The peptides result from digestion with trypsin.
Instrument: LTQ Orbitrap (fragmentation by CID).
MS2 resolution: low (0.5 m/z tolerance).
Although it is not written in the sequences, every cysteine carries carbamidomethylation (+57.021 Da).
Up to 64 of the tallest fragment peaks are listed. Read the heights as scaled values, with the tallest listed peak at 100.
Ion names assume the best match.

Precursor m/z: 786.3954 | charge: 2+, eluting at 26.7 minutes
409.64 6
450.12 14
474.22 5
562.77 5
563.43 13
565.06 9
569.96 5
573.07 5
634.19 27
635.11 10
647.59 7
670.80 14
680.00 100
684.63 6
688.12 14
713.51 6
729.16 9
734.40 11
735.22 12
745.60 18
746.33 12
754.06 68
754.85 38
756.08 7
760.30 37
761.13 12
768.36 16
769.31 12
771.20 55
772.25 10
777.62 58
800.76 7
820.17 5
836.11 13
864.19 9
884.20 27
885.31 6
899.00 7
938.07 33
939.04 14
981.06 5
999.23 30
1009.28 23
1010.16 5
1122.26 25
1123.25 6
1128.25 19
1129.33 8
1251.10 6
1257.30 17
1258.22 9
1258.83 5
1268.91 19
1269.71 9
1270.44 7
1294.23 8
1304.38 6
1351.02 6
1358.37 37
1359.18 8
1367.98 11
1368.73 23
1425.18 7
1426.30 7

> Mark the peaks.
450.12 y4+ | 634.19 y6+ | 771.20 y7+ | 884.20 y8+ | 999.23 y9+ | 1128.25 y10+ | 1257.30 y11+ | 1358.37 y12+ | 680.00 y12++ | 729.16 y13++ | 573.07 b5+ | 688.12 b6+ | 938.07 b8+ | 1009.28 b9+ | 1122.26 b10+ | 684.63 b12++ | 670.80 y12-H2O++ or b6-NH3+ | 777.62 prec-H2O++ | 635.11 y6+ isotope | 772.25 y7+ isotope | 885.31 y8+ isotope | 939.04 b8+ isotope | 1010.16 b9+ isotope | 1123.25 b10+ isotope | 1129.33 y10+ isotope | 1258.22 y11+ isotope | 1359.18 y12+ isotope

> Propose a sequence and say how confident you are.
{"NVTEEDIHALM(+15.99)VGK": "confident, 99%"}

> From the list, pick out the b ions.
b5, b6, b8, b9, b10 and b12.

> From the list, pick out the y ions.
y4, y6, y7, y8, y9, y10, y11, y12 and y13.